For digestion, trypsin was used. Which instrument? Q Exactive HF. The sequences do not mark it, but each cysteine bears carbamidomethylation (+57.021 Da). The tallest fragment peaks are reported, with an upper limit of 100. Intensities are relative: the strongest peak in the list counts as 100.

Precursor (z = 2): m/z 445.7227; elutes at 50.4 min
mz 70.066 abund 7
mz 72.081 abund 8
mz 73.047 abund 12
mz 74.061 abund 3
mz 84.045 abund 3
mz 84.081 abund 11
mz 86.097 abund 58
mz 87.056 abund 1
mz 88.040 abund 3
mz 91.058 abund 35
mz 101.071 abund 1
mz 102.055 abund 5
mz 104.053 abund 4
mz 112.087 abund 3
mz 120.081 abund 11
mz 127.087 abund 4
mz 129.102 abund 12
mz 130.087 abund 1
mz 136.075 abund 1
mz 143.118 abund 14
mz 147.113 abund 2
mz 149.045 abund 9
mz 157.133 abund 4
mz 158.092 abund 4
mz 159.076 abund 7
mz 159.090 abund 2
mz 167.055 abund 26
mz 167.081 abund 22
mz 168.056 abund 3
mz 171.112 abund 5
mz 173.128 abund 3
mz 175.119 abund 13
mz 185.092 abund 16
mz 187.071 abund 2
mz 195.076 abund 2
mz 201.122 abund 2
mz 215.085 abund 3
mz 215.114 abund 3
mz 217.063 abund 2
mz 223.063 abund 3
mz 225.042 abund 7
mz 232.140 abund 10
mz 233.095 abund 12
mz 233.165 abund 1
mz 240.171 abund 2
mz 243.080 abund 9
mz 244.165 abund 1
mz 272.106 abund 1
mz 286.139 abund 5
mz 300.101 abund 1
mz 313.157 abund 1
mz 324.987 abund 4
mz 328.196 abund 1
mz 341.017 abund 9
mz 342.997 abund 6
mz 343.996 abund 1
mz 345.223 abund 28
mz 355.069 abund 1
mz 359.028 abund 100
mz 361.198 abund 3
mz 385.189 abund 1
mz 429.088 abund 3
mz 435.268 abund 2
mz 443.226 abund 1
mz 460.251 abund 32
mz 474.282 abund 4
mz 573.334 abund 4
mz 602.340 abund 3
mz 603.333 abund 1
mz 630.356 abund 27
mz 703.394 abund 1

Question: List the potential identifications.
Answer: EMGLDLGR (confidence 0.99)

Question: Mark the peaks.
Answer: 175.119 -> y(1) | 232.140 -> y(2) | 345.223 -> y(3) | 460.251 -> y(4) | 573.334 -> y(5) | 630.356 -> y(6) | 158.092 -> y(1)-NH3 | 215.114 -> y(2)-NH3 | 328.196 -> y(3)-NH3 | 443.226 -> y(4)-NH3 | 243.080 -> b(2)-H2O | 300.101 -> b(3)-H2O | 102.055 -> a(1) | 233.095 -> a(2) | 286.139 -> int(GLD) | 84.045 -> E-H2O immonium | 86.097 -> L/I immonium | 88.040 -> D immonium | 104.053 -> M immonium | 112.087 -> R-NH3 immonium

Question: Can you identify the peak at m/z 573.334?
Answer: It is y(5) at m/z 573.334: the last 5 residues (LDLGR), charge 1+.

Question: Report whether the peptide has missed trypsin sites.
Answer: Missed sites: 0.